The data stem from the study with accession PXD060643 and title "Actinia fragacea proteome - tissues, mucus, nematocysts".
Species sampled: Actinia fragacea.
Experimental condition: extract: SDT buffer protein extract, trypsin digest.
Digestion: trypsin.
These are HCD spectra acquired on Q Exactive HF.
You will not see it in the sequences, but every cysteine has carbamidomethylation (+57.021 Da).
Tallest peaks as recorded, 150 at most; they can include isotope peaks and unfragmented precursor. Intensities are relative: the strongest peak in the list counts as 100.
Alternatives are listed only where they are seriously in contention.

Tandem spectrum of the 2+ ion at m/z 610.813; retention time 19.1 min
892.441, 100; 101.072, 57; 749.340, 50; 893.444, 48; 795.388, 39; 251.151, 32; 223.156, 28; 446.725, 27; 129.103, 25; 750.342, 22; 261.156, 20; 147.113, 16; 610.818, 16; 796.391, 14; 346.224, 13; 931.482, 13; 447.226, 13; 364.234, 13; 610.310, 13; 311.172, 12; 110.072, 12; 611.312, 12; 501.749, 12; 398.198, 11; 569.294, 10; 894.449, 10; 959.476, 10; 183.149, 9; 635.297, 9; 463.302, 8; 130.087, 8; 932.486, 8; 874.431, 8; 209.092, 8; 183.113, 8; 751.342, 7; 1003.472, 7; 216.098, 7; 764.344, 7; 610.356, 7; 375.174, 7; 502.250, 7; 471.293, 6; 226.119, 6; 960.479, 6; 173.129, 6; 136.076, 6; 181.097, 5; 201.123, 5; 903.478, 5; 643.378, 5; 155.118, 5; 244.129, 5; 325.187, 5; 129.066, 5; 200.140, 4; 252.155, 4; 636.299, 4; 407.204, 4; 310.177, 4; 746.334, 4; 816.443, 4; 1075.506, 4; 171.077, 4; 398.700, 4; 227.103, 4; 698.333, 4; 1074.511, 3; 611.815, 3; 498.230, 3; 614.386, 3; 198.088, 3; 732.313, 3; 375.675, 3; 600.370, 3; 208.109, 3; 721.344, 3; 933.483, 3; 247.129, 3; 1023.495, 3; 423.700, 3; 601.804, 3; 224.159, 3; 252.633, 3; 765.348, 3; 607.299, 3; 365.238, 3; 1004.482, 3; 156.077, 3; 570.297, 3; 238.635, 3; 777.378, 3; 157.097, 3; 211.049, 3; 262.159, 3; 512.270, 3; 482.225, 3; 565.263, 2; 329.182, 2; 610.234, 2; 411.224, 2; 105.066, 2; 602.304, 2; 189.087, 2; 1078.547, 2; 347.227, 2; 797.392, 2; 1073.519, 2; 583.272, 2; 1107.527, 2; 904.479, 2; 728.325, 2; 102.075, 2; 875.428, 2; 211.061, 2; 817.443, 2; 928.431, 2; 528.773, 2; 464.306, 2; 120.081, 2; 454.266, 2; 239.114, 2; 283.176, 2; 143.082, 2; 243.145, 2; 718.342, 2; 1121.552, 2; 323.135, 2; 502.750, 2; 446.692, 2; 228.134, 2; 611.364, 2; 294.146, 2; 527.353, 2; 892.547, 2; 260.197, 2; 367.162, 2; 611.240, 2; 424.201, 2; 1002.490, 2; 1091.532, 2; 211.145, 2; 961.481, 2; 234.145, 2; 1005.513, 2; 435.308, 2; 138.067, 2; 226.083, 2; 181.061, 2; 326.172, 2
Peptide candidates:
  LSQPPEGTTYK [confident]
Theoretical neutral mass: 1219.6085 Da
Matched intensity: 47%
Bond coverage: 10 of 10
Order taken from the database: none
Peaks accounted for:
101.072 → imm Q
102.075 → imm Q M+1
129.103 → y1-H2O
130.087 → y1-NH3
136.076 → imm Y
147.113 → y1
173.129 → a2
183.113 → b2-H2O
201.123 → b2
310.177 → y2
311.172 → b3-H2O
329.182 → b3
398.198 → y7²⁺
398.700 → y7²⁺ M+1
411.224 → y3
446.725 → y8²⁺
447.226 → y8²⁺ M+1
482.225 → int. PPEGT
501.749 → y9-H2O²⁺
502.250 → y9-H2O²⁺ M+1
502.750 → y9-H2O²⁺ M+2
512.270 → y4
569.294 → y5
570.297 → y5 M+1
583.272 → int. PPEGTT
601.804 → precursor-H2O²⁺
602.304 → precursor-H2O²⁺ M+1
698.333 → y6
777.378 → y7-H2O
795.388 → y7
796.391 → y7 M+1
797.392 → y7 M+2
874.431 → y8-H2O
875.428 → y8-H2O M+1
892.441 → y8
893.444 → y8 M+1
894.449 → y8 M+2
1002.490 → y9-H2O
1003.472 → y9-NH3
1004.482 → y9-NH3 M+1
1074.511 → b10
1075.506 → b10 M+1
1107.527 → y10